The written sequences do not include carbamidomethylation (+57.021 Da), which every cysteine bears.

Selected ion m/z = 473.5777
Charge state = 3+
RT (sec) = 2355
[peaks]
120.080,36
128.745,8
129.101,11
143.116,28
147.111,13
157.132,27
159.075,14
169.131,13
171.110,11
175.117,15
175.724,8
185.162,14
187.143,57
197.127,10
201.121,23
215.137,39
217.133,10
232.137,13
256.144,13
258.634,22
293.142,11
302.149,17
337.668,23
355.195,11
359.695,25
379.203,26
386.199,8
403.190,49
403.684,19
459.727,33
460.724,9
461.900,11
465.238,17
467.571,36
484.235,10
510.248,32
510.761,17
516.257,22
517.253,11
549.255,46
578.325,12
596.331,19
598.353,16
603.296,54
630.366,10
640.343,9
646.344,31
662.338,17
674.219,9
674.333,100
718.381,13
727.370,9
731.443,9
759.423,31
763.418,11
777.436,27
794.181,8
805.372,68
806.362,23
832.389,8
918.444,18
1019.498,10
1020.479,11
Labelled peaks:
y6: 674.33
y7: 805.37
int. LT-CO: 187.14
y5: 603.30
y7 2+: 403.19
int. LT: 215.14
parent-H2O 3+: 467.57
immonium F: 120.08
y8 2+: 459.73
y9 2+: 510.25
y3: 379.20
y6 2+: 337.67
y4 2+: 258.63
y4: 516.26
b6-H2O: 596.33
y8: 918.44
y5 2+: 302.15
y1: 175.12
int. SA: 159.08
y2: 232.14
y5-H2O 2+: 293.14
y9: 1019.50
int. LT-H2O: 197.13
b5-NH3: 484.24
b7-H2O: 727.37
Candidates, best first:
- QSALTLMASHFGR - 99%
Formula: C61H99N19O18S | Precursor error: -1.7 ppm | Share of listed intensity explained: 55% | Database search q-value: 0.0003 | Order not shown by the fragments: Q1-L4

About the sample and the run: The peptides come from proteins digested with trypsin. The mass spectrometer used was Orbitrap Exploris 480, with HCD as the fragmentation method.